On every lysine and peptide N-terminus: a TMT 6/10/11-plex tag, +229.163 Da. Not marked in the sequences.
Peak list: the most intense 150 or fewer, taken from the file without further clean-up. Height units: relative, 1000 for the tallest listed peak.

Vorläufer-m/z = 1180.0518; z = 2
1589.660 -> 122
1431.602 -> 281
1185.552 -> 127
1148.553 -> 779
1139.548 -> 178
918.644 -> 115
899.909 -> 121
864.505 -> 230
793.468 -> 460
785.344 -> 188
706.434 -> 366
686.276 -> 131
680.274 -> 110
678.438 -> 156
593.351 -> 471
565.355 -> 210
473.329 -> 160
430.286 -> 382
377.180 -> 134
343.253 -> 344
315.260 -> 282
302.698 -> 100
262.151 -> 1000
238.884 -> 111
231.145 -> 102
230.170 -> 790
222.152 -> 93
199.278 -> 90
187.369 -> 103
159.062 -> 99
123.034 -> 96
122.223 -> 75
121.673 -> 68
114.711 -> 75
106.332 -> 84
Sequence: LSYLSAPGSEYSM[+15.9949]YSTDSR [0.90]
Calculated mass: 2358.0888 Da
Precursor mass error: +0.1 ppm
Share of listed intensity explained: 62%
Cleavages seen: 8 of 18
Protein: Tight junction protein 1 (TJP1, O97758)
Position in protein: 819-837
Residues the ladder does not order: P7-T16, S18-R19
Assigned peaks: 230.170: cleaved tag | 262.151: y2 | 315.260: a1 | 343.253: b1 | 377.180: y3 | 430.286: b2 | 565.355: a3 | 593.351: b3 | 678.438: a4 | 706.434: b4 | 793.468: b5 | 864.505: b6 | 1431.602: y13-CH4SO

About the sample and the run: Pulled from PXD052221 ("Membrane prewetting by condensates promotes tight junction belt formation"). The analysed material came from Canis lupus familiaris. Sample conditions: strain: MDCK-II. Peptides were produced with trypsin as the protease. Recorded on Orbitrap Fusion Lumos.